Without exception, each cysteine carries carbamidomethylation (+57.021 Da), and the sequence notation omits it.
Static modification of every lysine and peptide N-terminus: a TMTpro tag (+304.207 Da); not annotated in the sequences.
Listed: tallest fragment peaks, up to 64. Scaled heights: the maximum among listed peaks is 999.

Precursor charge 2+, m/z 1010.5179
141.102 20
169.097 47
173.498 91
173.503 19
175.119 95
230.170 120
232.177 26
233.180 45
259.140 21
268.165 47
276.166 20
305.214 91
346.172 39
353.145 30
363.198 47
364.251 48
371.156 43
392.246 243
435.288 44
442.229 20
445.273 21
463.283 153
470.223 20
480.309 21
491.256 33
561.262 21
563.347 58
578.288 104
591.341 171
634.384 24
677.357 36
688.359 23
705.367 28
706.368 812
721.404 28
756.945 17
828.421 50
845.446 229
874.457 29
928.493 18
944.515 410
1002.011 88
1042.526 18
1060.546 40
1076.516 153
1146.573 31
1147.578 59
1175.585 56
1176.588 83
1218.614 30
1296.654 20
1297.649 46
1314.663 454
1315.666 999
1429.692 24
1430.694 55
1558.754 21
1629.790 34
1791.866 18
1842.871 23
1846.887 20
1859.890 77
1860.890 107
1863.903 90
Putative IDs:
- SAQDPASDVPAVSQSTR (99%)
Elemental formula: C77[13C]7H139N23[15N]2O32 | Calculated mass: 2019.0194 Da | Intensity explained: 63% | Bonds covered: 13 of 16 | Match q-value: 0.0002 | From protein: Adenomatous polyposis coli protein (Apc, P70478) | Location: 1312-1328
Explained peaks: int. PA-CO (141.102), int. PA (169.097), y1 (175.119), y2-NH3 (259.140), int. VPA (268.165), y2 (276.166), intact tag (305.214), y3-NH3 (346.172), y3 (363.198), a1 (364.251), int. DPAS (371.156), b1 (392.246), a2 (435.288), b2-H2O (445.273), b2 (463.283), int. PASDV (470.223), y4 (491.256), y5-NH3 (561.262), a3 (563.347), y5 (578.288), b3 (591.341), y6 (677.357), b4-H2O (688.359), b4 (706.368), y8-NH3 (828.421), y8 (845.446), b6 (874.457), y9 (944.515), precursor-NH3++ (1002.011), b8 (1076.516), y11 (1146.573), b9 (1175.585), y13-H2O (1296.654), y13 (1314.663), y14 (1429.692)

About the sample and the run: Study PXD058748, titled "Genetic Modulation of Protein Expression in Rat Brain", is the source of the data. The sample was prepared from Rattus norvegicus. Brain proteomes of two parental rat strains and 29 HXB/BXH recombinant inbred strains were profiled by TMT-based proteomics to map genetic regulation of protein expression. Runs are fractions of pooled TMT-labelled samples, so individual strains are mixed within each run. Proteins were proteolysed with trypsin. The measurements used Orbitrap Fusion as the mass spectrometer and HCD for fragmentation.